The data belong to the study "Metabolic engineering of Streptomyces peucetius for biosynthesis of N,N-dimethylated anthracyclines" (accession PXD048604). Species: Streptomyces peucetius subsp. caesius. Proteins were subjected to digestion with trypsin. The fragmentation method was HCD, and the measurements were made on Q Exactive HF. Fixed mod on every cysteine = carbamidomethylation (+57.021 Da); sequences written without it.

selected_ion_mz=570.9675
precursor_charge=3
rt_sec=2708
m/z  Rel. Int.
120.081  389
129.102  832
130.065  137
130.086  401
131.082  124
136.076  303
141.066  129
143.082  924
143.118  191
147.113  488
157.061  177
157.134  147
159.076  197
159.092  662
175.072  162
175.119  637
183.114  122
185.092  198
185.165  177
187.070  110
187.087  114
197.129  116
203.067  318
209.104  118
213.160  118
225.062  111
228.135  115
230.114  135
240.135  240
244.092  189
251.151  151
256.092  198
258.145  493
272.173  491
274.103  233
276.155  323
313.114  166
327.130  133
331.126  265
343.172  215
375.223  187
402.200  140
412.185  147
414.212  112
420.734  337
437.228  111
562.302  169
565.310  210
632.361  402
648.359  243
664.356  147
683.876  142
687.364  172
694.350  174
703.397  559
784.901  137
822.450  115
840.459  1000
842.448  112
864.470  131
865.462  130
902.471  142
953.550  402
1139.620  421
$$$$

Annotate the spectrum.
[(840.459, "y8"), (143.082, "b2"), (129.102, "y1-H2O"), (159.092, "Imm-W"), (703.397, "y7"), (258.145, "y2-H2O"), (147.113, "y1"), (1139.620, "y10"), (953.550, "y9"), (632.361, "y6"), (130.086, "y1-NH3"), (420.734, "y8++"), (276.155, "y2"), (203.067, "internal SD"), (331.126, "internal SDAG"), (648.359, "y12++"), (274.103, "internal ASD"), (256.092, "internal ASD-H2O"), (159.076, "internal AS"), (244.092, "internal DAG"), (375.223, "y3"), (185.165, "internal IV-CO"), (175.072, "internal SD-CO"), (251.151, "internal LH"), (683.876, "y13++"), (784.901, "y15++"), (130.065, "y2-NH3++"), (230.114, "b3"), (327.130, "b4-H2O"), (141.066, "internal AS-H2O"), (131.082, "internal AS-CO"), (209.104, "internal HA"), (213.160, "internal IV"), (228.135, "internal AGV"), (822.450, "y8-H2O"), (414.212, "internal AGVW"), (437.228, "internal WLH"), (187.070, "internal DA")]

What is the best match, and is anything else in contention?
- AASDAGVWLHAGSIVEK, 99%

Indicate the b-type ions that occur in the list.
b2 and b3.

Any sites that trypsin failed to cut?
It has none.

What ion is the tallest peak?
The ion y8 accounts for m/z 840.459: the last 8 residues (HAGSIVEK), charge 1+.

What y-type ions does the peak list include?
y1, y2, y3, y6, y7, y8, y9, y10, y12, y13 and y15.